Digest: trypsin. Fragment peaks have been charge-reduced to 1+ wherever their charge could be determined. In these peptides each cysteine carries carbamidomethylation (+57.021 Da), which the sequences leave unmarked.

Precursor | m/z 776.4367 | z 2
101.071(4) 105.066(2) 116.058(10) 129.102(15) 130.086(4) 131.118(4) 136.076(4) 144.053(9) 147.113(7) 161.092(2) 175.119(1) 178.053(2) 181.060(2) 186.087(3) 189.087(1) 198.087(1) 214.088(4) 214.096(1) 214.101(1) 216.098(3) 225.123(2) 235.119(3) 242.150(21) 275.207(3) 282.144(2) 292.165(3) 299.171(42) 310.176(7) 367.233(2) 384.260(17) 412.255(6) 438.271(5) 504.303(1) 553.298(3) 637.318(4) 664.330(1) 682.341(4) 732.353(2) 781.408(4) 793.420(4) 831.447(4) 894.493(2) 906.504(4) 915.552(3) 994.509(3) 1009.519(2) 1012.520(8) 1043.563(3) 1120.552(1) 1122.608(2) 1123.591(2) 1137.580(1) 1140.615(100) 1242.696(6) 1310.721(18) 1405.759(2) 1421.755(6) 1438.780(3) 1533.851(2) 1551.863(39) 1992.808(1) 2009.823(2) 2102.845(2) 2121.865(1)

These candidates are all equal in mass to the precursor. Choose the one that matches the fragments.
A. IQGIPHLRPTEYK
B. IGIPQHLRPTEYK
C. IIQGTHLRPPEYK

The answer is A.

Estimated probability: 0.99
Fragment annotation: imm(Q) (101.071) | y1-H2O (129.102) | y1-NH3 (130.086) | imm(Y) (136.076) | y1 (147.113) | int(QG) (186.087) | b2-NH3 (225.123) | int(PH) (235.119) | b2 (242.150) | b3-NH3 (282.144) | y2-H2O (292.165) | b3 (299.171) | y2 (310.176) | a4 (384.260) | b4 (412.255) | int(PHLR) (504.303) | y5 (637.318) | y6 (793.420) | y7 (906.504) | b8 (915.552) | y8 (1043.563) | y9-H2O (1122.608) | y9-NH3 (1123.591) | y9 (1140.615) | b11 (1242.696) | y11 (1310.721) | b12 (1405.759) | y12-NH3 (1421.755) | y12 (1438.780) | parent (1551.863)